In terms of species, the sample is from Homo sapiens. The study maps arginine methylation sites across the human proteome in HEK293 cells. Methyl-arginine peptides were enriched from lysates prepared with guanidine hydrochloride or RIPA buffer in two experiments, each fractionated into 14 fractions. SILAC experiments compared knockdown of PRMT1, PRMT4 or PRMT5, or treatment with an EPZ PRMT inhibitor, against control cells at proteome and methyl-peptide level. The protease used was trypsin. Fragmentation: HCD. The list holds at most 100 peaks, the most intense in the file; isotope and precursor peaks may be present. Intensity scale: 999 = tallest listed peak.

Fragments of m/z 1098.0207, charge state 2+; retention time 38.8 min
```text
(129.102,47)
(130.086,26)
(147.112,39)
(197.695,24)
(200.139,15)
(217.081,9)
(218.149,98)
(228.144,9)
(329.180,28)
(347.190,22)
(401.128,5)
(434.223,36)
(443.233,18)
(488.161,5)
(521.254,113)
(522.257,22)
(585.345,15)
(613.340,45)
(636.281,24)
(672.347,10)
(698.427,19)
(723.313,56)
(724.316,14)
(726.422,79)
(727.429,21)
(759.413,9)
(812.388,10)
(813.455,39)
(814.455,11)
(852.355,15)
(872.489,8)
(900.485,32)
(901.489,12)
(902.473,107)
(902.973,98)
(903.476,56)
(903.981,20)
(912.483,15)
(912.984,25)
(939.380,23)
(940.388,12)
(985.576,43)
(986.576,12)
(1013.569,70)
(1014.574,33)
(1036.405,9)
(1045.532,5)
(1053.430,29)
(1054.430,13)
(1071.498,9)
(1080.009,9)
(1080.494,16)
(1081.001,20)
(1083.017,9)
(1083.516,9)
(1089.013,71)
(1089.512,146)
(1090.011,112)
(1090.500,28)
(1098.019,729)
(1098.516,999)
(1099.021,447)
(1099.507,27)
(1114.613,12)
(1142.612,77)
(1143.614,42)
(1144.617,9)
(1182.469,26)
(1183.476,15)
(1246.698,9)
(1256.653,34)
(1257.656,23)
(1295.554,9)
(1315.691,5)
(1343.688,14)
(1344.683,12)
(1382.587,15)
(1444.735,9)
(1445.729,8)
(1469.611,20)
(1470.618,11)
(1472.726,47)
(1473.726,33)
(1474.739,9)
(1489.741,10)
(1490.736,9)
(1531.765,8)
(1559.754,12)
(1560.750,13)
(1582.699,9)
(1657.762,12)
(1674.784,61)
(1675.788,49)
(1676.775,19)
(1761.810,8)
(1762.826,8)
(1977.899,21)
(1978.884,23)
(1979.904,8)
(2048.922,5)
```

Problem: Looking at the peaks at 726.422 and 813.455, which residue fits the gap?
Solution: Subtraction gives 87.033, which matches the residue mass of serine (S) (87.032).

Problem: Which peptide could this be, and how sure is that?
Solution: RASQGLLSSIENSESDSSEAK
Assignment confidence: 99%
Close rivals: none

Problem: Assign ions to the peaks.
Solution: 129.102 y1-H2O | 130.086 y1-NH3 | 147.112 y1 | 200.139 y2-H2O | 217.081 int. SE | 218.149 y2 | 228.144 b2 | 329.180 y3-H2O | 347.190 y3 | 434.223 y4 | 443.233 b4 | 521.254 y5 | 522.257 y5 isotope | 585.345 a6 | 613.340 b6 | 636.281 y6 | 672.347 b13(2+) | 698.427 a7 | 723.313 y7 | 724.316 y7 isotope | 726.422 b7 | 727.429 b7 isotope | 813.455 b8 | 814.455 b8 isotope | 852.355 y8 | 872.489 a9 | 900.485 b9 | 901.489 b9 isotope | 939.380 y9 | 940.388 y9 isotope | 985.576 a10 | 986.576 a10 isotope | 1013.569 b10 | 1014.574 b10 isotope | 1036.405 y10-NH3 | 1053.430 y10 | 1054.430 y10 isotope | 1089.013 p-H2O(2+) | 1089.512 p-NH3(2+) | 1090.011 p-NH3(2+) isotope | 1098.019 p(2+) | 1098.516 p(2+) isotope | 1099.021 p(2+) 2nd isotope | 1114.613 a11 | 1142.612 b11 | 1143.614 b11 isotope | 1144.617 b11 2nd isotope | 1182.469 y11 | 1183.476 y11 isotope | 1256.653 b12 | 1257.656 b12 isotope | 1295.554 y12 | 1315.691 a13 | 1343.688 b13 | 1344.683 b13 isotope | 1382.587 y13 | 1444.735 a14 | 1445.729 a14 isotope | 1469.611 y14 | 1470.618 y14 isotope | 1472.726 b14 | 1473.726 b14 isotope | 1474.739 b14 2nd isotope | 1531.765 a15 | 1559.754 b15 | 1560.750 b15 isotope | 1582.699 y15 | 1657.762 b16-NH3 | 1674.784 b16 | 1675.788 b16 isotope | 1761.810 b17 | 1762.826 b17 isotope | 1977.899 b19 | 2048.922 b20